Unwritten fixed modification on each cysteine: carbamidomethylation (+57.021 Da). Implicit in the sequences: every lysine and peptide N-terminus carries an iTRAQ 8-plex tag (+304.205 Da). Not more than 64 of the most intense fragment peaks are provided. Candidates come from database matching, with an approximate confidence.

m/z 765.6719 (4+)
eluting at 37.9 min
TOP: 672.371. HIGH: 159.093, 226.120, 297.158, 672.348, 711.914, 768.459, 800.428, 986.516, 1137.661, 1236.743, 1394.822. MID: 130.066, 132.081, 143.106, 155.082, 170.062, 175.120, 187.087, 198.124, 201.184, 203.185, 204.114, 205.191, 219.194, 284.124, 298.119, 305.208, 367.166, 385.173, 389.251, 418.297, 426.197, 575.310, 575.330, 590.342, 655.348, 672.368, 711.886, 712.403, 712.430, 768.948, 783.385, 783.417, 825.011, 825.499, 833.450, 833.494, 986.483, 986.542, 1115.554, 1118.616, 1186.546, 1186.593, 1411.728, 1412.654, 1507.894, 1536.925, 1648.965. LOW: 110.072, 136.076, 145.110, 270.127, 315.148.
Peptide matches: {"LGDKDVWILPQAEWQPGETLR": "confident, 99%"}
Molecular formula: C126[13C]14H219N35[15N]2O39 | Precursor mass error: -3.8 ppm | Cleavages seen: 15 of 20 | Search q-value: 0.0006 | Taxon: Felis catus | Precursor neutral mass: 3058.658 Da | Order not fixed by the main ion series: G2-D3, K4-D5, P10-Q11, G17-E18, T19-L20
Peak annotations:
155.082: int(PG)
159.093: W immonium
175.120: y1
198.124: int(PQ-CO)
226.120: int(PQ)
284.124: int(PGE)
297.158: int(PQA)
315.148: int(WQ)
385.173: int(PGET)
389.251: y3
418.297: b1
426.197: int(PQAE)
575.310: y5
590.342: b3
655.348: y6-NH3
672.368: y6
711.914: b7^2
768.459: b8^2
783.385: y7-NH3
800.428: y7
825.011: b9^2
986.516: y8
1115.554: y9
1137.661: b5
1186.593: y10
1236.743: b6
1648.965: b9

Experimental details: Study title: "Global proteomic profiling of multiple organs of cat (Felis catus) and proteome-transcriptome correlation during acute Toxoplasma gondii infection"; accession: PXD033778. Source organism: Felis catus. Cats were orally infected with Toxoplasma gondii PRU cysts or given PBS, and six organs were harvested on day 7 post-infection. iTRAQ 8-plex proteomics compared infected and control cats in each organ. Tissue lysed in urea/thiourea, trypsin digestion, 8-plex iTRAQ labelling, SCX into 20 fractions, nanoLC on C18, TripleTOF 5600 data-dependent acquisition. Recorded for this sample: time: 7 days post-infection. The digestion used trypsin. MS instrument: TripleTOF 5600.